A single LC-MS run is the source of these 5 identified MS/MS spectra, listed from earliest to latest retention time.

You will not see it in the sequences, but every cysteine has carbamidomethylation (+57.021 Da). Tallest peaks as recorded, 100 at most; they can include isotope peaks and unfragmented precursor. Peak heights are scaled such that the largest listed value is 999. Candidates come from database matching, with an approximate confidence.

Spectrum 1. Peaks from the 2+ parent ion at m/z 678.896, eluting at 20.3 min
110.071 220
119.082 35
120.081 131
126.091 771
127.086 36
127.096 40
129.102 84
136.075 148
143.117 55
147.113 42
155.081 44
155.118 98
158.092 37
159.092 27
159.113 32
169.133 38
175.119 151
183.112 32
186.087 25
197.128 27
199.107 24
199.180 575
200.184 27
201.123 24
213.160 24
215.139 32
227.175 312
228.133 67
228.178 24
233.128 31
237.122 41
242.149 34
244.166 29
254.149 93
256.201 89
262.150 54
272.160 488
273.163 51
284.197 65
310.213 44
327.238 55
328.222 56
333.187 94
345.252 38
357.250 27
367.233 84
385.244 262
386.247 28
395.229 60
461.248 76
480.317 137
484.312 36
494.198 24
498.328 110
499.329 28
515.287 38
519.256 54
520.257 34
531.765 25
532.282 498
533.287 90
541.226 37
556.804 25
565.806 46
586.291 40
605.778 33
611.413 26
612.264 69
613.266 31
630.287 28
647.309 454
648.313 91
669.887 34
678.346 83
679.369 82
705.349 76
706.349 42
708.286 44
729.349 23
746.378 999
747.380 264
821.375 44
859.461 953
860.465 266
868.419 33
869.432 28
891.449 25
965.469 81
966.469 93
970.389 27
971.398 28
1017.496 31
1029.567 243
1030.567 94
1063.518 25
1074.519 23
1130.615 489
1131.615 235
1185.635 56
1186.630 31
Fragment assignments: 175.119 -> y1, 262.150 -> y2, 333.187 -> y3, 461.248 -> y4, 532.282 -> y5, 647.309 -> y6, 746.378 -> y7, 859.461 -> y8, 1029.567 -> y9, 515.287 -> y9²⁺, 1130.615 -> y10, 565.806 -> y10²⁺, 227.175 -> b2, 328.222 -> b3, 498.328 -> b4, 611.413 -> b5, 158.092 -> y1-NH3, 630.287 -> y6-NH3, 729.349 -> y7-NH3, 556.804 -> y10-H2O²⁺, 310.213 -> b3-H2O, 480.317 -> b4-H2O, 199.180 -> a2, 669.887 -> precursor-H2O²⁺, 197.128 -> int IT-H2O, 213.160 -> int IV, 215.139 -> int IT, 244.166 -> int TK[+42.0106]-CO, 254.149 -> int TK[+42.0106]-H2O, 256.201 -> int K[+42.0106]I-CO, 272.160 -> int TK[+42.0106], 284.197 -> int K[+42.0106]I, 367.233 -> int ITK[+42.0106]-H2O, 385.244 -> int ITK[+42.0106], 484.312 -> int TK[+42.0106]IV, 126.091 -> imm K(ac)-NH3, 143.117 -> imm K(ac), 127.096 -> imm K(ac)-NH3 iso1, 200.184 -> a2 iso1, 228.178 -> b2 iso1, 273.163 -> int TK[+42.0106] iso1, 386.247 -> int ITK[+42.0106] iso1, 499.329 -> b4 iso1, 533.287 -> y5 iso1, 648.313 -> y6 iso1, 747.380 -> y7 iso1, 860.465 -> y8 iso1, 1030.567 -> y9 iso1, 1131.615 -> y10 iso1
Potential peptides: {"LITK[+42.0106]IVDAQASR": 0.99}
Protein: 6-phosphogluconolactonase (pgl, Q9XAB7) | Measured neutral mass: 1355.777 Da

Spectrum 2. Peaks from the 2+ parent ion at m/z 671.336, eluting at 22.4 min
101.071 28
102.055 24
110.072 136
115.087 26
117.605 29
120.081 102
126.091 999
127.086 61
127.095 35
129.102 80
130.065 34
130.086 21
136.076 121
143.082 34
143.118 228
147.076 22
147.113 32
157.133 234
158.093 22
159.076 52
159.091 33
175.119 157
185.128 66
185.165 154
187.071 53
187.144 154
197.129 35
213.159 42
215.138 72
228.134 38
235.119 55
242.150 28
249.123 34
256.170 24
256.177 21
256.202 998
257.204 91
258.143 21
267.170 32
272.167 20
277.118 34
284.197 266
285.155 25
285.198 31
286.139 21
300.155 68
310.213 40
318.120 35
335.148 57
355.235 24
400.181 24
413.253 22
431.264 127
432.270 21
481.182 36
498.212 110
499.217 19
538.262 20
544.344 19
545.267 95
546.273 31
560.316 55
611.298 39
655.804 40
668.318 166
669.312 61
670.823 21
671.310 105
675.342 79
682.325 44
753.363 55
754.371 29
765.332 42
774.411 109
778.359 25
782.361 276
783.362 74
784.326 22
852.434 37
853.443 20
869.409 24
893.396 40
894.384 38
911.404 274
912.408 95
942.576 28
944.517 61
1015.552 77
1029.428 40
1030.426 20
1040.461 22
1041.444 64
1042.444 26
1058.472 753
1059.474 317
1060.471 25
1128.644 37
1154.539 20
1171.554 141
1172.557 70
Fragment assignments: 175.119 -> y1, 335.148 -> y2, 498.212 -> y3, 611.298 -> y4, 668.318 -> y5, 782.361 -> y6, 911.404 -> y7, 1058.472 -> y8, 1171.554 -> y9, 284.197 -> b2, 431.264 -> b3, 158.093 -> y1-NH3, 318.120 -> y2-NH3, 481.182 -> y3-NH3, 765.332 -> y6-NH3, 893.396 -> y7-H2O, 894.384 -> y7-NH3, 1040.461 -> y8-H2O, 1041.444 -> y8-NH3, 1154.539 -> y9-NH3, 267.170 -> b2-NH3, 413.253 -> b3-H2O, 143.118 -> a1, 256.202 -> a2, 249.123 -> int FE-CO, 277.118 -> int FE, 285.155 -> int NGL, 102.055 -> imm E, 120.081 -> imm F, 126.091 -> imm K(ac)-NH3, 136.076 -> imm Y, 127.095 -> imm K(ac)-NH3 iso1, 257.204 -> a2 iso1, 285.198 -> b2 iso1, 432.270 -> b3 iso1, 499.217 -> y3 iso1, 783.362 -> y6 iso1, 912.408 -> y7 iso1, 1042.444 -> y8-NH3 iso1, 1059.474 -> y8 iso1, 1060.471 -> y8 iso2, 1172.557 -> y9 iso1
Potential peptides: {"K[+42.0106]LFENGLYCR": 0.99}
Protein: Aminotransferase (SCO5655, O86744) | Measured neutral mass: 1340.657 Da

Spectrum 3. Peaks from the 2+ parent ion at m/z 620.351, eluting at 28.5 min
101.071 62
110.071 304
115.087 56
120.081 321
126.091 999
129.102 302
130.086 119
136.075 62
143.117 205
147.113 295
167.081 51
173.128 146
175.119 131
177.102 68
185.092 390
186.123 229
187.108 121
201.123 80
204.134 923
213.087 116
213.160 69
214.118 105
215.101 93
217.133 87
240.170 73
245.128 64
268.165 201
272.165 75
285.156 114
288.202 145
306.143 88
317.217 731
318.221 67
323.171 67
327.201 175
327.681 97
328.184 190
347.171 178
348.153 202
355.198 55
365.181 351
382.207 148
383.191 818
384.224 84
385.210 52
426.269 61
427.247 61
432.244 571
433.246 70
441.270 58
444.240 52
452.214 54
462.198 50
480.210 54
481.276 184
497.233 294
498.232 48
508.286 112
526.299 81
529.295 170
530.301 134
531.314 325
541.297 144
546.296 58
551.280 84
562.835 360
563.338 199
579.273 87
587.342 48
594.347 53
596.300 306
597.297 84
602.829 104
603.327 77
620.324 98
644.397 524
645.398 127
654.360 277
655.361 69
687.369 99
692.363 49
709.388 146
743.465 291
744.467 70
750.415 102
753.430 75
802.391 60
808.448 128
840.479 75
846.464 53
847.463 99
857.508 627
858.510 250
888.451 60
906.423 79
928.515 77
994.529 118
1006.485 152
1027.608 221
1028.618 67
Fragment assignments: 147.113 -> y1, 204.134 -> y2, 317.217 -> y3, 432.244 -> y4, 531.314 -> y5, 644.397 -> y6, 743.465 -> y7, 857.508 -> y8, 1027.608 -> y9, 562.835 -> y10²⁺, 213.087 -> b2, 383.191 -> b3, 497.233 -> b4, 596.300 -> b5, 709.388 -> b6, 355.198 -> b6²⁺, 808.448 -> b7, 129.102 -> y1-H2O, 130.086 -> y1-NH3, 186.123 -> y2-H2O, 187.108 -> y2-NH3, 840.479 -> y8-NH3, 365.181 -> b3-H2O, 480.210 -> b4-NH3, 579.273 -> b5-NH3, 692.363 -> b6-NH3, 185.092 -> a2, 213.160 -> int VL, 214.118 -> int NV, 215.101 -> int VD, 240.170 -> int PK[+42.0106]-CO, 268.165 -> int PK[+42.0106], 285.156 -> int K[+42.0106]N, 327.201 -> int NVL, 328.184 -> int LVD, 382.207 -> int PK[+42.0106]N, 384.224 -> int K[+42.0106]NV, 385.210 -> int VDIG, 426.269 -> int NVLV, 441.270 -> int LVDI, 481.276 -> int PK[+42.0106]NV, 126.091 -> imm K(ac)-NH3, 143.117 -> imm K(ac), 318.221 -> y3 iso1, 433.246 -> y4 iso1, 563.338 -> y10²⁺ iso1, 645.398 -> y6 iso1, 744.467 -> y7 iso1, 858.510 -> y8 iso1, 1028.618 -> y9 iso1
Potential peptides: {"DPK[+42.0106]NVLVDIGK": 0.99}
Protein: Transcription termination/antitermination protein NusA (nusA, Q9KYR1) | Measured neutral mass: 1238.687 Da

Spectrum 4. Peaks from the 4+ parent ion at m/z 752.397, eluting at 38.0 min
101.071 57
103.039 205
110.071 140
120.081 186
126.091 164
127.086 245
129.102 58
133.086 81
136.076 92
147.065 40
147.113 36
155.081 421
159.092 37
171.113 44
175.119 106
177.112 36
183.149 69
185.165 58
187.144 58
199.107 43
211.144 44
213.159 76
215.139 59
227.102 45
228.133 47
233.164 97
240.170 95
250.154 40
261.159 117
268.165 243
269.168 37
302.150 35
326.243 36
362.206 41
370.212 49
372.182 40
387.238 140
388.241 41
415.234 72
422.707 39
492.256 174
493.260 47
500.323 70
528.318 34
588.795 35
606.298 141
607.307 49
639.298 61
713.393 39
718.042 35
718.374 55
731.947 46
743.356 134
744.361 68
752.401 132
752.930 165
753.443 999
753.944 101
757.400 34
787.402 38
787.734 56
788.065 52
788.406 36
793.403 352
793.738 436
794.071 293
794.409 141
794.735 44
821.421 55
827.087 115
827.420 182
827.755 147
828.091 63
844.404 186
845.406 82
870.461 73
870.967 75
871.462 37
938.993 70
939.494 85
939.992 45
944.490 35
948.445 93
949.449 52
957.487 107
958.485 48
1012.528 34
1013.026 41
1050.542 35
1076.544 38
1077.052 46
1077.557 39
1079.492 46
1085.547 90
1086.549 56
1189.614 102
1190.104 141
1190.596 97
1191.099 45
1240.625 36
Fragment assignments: 175.119 -> y1, 492.256 -> y4, 606.298 -> y5, 743.356 -> y6, 372.182 -> y6²⁺, 844.404 -> y7, 422.707 -> y7²⁺, 957.487 -> y8, 1085.547 -> y9, 870.461 -> y16²⁺, 938.993 -> y17²⁺, 1012.528 -> y18²⁺, 1076.544 -> y20²⁺, 718.042 -> y20³⁺, 1189.614 -> y22²⁺, 793.403 -> y22³⁺, 827.087 -> y23³⁺, 155.081 -> b2, 268.165 -> b3, 415.234 -> b4, 528.318 -> b5, 250.154 -> b3-H2O, 127.086 -> a2, 240.170 -> a3, 387.238 -> a4, 500.323 -> a5, 171.113 -> int TP-CO, 183.149 -> int PL-CO, 187.144 -> int LT-CO, 199.107 -> int TP, 211.144 -> int PL, 215.139 -> int LT, 227.102 -> int PE, 228.133 -> int GK[+42.0106], 233.164 -> int LF-CO, 261.159 -> int LF, 362.206 -> int FLT, 101.071 -> imm Q, 110.071 -> imm H, 120.081 -> imm F, 126.091 -> imm K(ac)-NH3, 136.076 -> imm Y, 269.168 -> b3 iso1, 388.241 -> a4 iso1, 493.260 -> y4 iso1, 607.307 -> y5 iso1, 718.374 -> y20³⁺ iso1, 744.361 -> y6 iso1, 793.738 -> y22³⁺ iso1, 794.071 -> y22³⁺ iso2, 794.409 -> y22³⁺ iso3, 827.420 -> y23³⁺ iso1, 827.755 -> y23³⁺ iso2, 828.091 -> y23³⁺ iso3, 845.406 -> y7 iso1, 870.967 -> y16²⁺ iso1, 871.462 -> y16²⁺ iso2, 939.494 -> y17²⁺ iso1, 939.992 -> y17²⁺ iso2, 958.485 -> y8 iso1, 1013.026 -> y18²⁺ iso1, 1077.052 -> y20²⁺ iso1, 1077.557 -> y20²⁺ iso2, 1086.549 -> y9 iso1
Potential peptides: {"GPLFLTPEGAFHGK[+42.0106]LAGSVQLTHNPGYR": 0.99}
Protein: Diaminobutyrate-pyruvate aminotransferase (SCO6279, Q93S10) | Measured neutral mass: 3005.559 Da

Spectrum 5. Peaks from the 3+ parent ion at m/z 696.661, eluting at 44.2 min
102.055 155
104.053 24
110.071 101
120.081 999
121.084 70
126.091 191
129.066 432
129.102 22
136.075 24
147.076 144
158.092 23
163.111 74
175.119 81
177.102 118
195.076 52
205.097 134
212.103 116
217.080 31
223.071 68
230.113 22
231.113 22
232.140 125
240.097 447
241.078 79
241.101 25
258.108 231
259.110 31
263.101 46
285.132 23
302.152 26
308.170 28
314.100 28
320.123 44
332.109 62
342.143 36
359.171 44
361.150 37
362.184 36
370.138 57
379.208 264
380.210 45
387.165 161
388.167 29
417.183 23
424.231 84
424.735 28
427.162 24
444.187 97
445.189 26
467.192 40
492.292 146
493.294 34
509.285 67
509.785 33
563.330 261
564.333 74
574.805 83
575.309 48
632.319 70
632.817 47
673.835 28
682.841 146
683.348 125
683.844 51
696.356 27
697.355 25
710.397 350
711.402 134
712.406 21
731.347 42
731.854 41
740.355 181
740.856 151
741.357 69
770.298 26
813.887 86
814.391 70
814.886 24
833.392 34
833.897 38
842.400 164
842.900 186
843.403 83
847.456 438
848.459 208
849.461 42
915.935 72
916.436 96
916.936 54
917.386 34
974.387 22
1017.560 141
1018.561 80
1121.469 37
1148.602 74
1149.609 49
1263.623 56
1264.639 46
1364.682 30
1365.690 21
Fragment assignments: 175.119 -> y1, 232.140 -> y2, 379.208 -> y3, 492.292 -> y4, 563.330 -> y5, 710.397 -> y6, 847.456 -> y7, 424.231 -> y7²⁺, 1017.560 -> y8, 509.285 -> y8²⁺, 1148.602 -> y9, 574.805 -> y9²⁺, 1263.623 -> y10, 632.319 -> y10²⁺, 1364.682 -> y11, 682.841 -> y11²⁺, 740.355 -> y12²⁺, 813.887 -> y13²⁺, 842.400 -> y14²⁺, 915.935 -> y15²⁺, 258.108 -> b2, 158.092 -> y1-NH3, 362.184 -> y3-NH3, 673.835 -> y11-H2O²⁺, 731.347 -> y12-H2O²⁺, 833.392 -> y14-H2O²⁺, 240.097 -> b2-H2O, 387.165 -> b3-H2O, 444.187 -> b4-H2O, 102.055 -> a1, 230.113 -> a2, 177.102 -> int FG-CO, 205.097 -> int FG, 217.080 -> int DT, 263.101 -> int FD, 285.132 -> int HF, 302.152 -> int MK[+42.0106], 308.170 -> int K[+42.0106]H, 314.100 -> int DTD-H2O, 320.123 -> int GFD, 332.109 -> int DTD, 467.192 -> int FGFD, 104.053 -> imm M, 110.071 -> imm H, 120.081 -> imm F, 126.091 -> imm K(ac)-NH3, 121.084 -> imm F iso1, 241.101 -> b2-H2O iso1, 259.110 -> b2 iso1, 380.210 -> y3 iso1, 388.167 -> b3-H2O iso1, 424.735 -> y7²⁺ iso1, 445.189 -> b4-H2O iso1, 493.294 -> y4 iso1, 509.785 -> y8²⁺ iso1, 564.333 -> y5 iso1, 575.309 -> y9²⁺ iso1, 632.817 -> y10²⁺ iso1, 683.348 -> y11²⁺ iso1, 683.844 -> y11²⁺ iso2, 711.402 -> y6 iso1, 712.406 -> y6 iso2, 731.854 -> y12-H2O²⁺ iso1, 740.856 -> y12²⁺ iso1, 741.357 -> y12²⁺ iso2, 814.391 -> y13²⁺ iso1, 814.886 -> y13²⁺ iso2, 833.897 -> y14-H2O²⁺ iso1, 842.900 -> y14²⁺ iso1, 843.403 -> y14²⁺ iso2, 848.459 -> y7 iso1, 849.461 -> y7 iso2, 916.436 -> y15²⁺ iso1, 916.936 -> y15²⁺ iso2, 1018.561 -> y8 iso1, 1149.609 -> y9 iso1, 1365.690 -> y11 iso1
Potential peptides: {"EQFGFDTDMK[+42.0106]HFAIFGR": 0.99}
Protein: Iron uptake regulatory protein (SCO4180, Q9K4F8) | Measured neutral mass: 2086.961 Da

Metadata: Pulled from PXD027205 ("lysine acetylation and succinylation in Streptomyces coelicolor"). Sample origin: Streptomyces coelicolor. The sample: strain: M145; material: mycelium cells; medium: TSB with 50 mM glucose; time: log phase, 2 days. The peptides result from digestion with trypsin. The spectra come from Q Exactive HF-X, and fragmentation was by HCD.